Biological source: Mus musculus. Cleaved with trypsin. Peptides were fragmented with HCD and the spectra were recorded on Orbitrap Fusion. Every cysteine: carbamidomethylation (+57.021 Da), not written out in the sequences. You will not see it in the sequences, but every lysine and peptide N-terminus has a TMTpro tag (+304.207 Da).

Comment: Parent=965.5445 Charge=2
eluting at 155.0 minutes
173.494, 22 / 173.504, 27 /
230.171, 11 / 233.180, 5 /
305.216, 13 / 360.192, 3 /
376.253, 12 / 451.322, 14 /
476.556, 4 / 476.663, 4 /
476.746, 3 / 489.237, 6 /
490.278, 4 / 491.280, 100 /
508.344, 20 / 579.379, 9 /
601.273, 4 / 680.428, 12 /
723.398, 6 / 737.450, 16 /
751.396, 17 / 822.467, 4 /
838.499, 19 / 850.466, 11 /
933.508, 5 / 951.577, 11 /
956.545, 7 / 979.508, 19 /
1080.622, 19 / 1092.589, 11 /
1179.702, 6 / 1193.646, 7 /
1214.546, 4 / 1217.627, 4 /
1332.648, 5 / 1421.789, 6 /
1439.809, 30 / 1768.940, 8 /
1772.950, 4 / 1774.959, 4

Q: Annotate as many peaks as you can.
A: 451.322 [y1 +K], 508.344 [y2 +G], 579.379 [y3 +A], 680.428 [y4 +T], 737.450 [y5 +G], 838.499 [y6 +T], 951.577 [y7 +I], 1080.622 [y8 +E], 1179.702 [y9 +V], 1439.809 [y11 +PY], 376.253 [b1 +A], 491.280 [b2 +D], 751.396 [b4 +PY], 850.466 [b5 +V], 979.508 [b6 +E], 1092.589 [b7 +I], 1193.646 [b8 +T], 1421.789 [y11-H2O], 723.398 [a4], 822.467 [a5], 956.545 [precursor-H2O++], 360.192 [internal-PYV], 489.237 [internal-PYVE], 305.216 [intact tag]

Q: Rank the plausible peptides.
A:
1. ADPYVEITGTAGK, 0.99